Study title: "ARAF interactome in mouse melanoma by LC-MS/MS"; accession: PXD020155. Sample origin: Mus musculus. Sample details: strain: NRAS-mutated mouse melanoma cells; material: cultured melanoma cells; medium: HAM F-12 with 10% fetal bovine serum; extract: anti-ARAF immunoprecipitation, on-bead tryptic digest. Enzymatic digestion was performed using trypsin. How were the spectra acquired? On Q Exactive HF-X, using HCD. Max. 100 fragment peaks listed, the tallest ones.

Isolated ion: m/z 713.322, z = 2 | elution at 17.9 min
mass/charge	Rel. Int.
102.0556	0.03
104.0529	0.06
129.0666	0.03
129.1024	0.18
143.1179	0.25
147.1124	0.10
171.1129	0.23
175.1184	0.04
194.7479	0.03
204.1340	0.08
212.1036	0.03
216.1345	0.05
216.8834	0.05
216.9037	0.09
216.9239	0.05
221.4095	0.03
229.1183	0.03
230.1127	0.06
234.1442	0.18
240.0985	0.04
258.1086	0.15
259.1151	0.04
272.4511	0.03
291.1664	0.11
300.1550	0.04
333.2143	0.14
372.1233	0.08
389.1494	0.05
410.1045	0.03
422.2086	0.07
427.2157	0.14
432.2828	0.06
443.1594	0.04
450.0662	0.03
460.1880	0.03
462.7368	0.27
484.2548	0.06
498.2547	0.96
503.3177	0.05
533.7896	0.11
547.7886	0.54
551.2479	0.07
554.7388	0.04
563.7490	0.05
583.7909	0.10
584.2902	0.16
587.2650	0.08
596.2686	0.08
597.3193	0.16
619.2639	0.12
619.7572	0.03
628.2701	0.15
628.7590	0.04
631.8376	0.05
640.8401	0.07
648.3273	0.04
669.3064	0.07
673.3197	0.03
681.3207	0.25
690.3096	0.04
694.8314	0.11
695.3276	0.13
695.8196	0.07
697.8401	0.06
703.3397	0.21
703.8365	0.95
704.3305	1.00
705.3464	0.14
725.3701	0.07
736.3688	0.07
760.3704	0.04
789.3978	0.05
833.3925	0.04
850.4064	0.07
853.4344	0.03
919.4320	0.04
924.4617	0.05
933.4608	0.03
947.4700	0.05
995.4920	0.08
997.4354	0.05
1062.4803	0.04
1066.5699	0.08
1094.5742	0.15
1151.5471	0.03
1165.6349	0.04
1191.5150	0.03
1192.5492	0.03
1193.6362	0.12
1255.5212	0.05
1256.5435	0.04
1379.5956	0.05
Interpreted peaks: y1 +K 147.1124; y2 +G 204.1340; y3 +S 291.1664; y4 +M 422.2086; y5 +E 551.2479; y7 +GK 736.3688; y8 +N 850.4064; y9 +M(+15.99) 997.4354; y10++ +E 563.7490; y11 +E 1255.5212; y11++ 628.2701; b2 +AV 171.1129; b3 +E 300.1550; y1-H2O 129.1024; y10-CH4SO 1062.4803; y10-H2O++ 554.7388; y11-CH4SO++ 596.2686; y11-H2O++ 619.2639; y11-NH3++ 619.7572; a2 143.1179; parent-CH4SO++ 681.3207; Imm-E 102.0556; Imm-M 104.0529
Putative peptide: AVEEM(+15.99)NGKEMSGK
Confidence in the match: 99%
Chemical formula: C56H96N16O23S2
Calculated monoisotopic mass: 1424.6276 Da
Bond coverage: 10 of 12
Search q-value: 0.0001
Protein match: Polyadenylate-binding protein (Pabpc4, Q6PHQ9)
Organism: Mus musculus
Precursor neutral mass: 1424.629 Da
Further peaks fit a co-eluting peptide: SGVRSTHQAAVVSK/2 at m/z 713.89, with y2 234.1442; y3 333.2143; y4 432.2828; y5 503.3177; b7 725.3701; b9 924.4617; b11 1094.5742; b12 1193.6362